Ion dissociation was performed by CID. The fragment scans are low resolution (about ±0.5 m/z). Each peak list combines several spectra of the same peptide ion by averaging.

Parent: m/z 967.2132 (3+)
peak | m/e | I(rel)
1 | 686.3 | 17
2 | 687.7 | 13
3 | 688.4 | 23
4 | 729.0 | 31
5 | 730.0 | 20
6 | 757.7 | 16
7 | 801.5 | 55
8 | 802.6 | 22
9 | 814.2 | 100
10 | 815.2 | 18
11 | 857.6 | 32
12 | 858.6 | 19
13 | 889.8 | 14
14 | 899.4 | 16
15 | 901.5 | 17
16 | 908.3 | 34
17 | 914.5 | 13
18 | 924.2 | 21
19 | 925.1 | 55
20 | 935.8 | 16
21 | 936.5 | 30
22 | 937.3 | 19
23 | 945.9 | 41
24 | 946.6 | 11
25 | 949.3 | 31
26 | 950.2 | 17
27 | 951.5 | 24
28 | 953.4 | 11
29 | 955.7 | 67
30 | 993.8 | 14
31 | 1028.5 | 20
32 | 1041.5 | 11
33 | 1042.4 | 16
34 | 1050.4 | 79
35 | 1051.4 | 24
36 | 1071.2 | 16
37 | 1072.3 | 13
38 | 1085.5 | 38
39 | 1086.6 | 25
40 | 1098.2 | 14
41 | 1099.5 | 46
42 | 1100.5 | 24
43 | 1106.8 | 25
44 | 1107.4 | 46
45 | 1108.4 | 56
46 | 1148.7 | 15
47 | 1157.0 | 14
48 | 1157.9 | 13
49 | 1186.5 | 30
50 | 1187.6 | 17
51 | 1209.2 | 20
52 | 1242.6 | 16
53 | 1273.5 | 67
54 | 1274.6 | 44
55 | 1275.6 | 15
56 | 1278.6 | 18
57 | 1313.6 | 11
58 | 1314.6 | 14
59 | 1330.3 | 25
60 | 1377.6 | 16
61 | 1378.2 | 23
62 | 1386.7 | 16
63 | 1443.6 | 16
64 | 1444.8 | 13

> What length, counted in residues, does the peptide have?
Residue count: 28.

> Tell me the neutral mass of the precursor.
2898.618 Da, i.e. (m/z − 1.00728) × 3.

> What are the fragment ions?
y8 688.4
y9 801.5
y10 914.5
y11 1028.5
y12 1085.5
y13 1186.5
y15 1386.7
y16 1443.6
y22++ 1107.4
b6 686.3
b9 1099.5
b12++ 729.0
b14++ 814.2
b15++ 857.6
b16++ 908.3
b17++ 936.5
b18++ 993.8
b19++ 1050.4
b20++ 1106.8
b21++ 1157.0
b8-NH3 953.4
y14 or y25++ 1273.5
y9 isotope 802.6
y12 isotope 1086.6
b9 isotope 1100.5
y13 isotope 1187.6

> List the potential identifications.
KILESDRKEPLFGISTGNIITGLAAGAK
Assignment confidence: very strong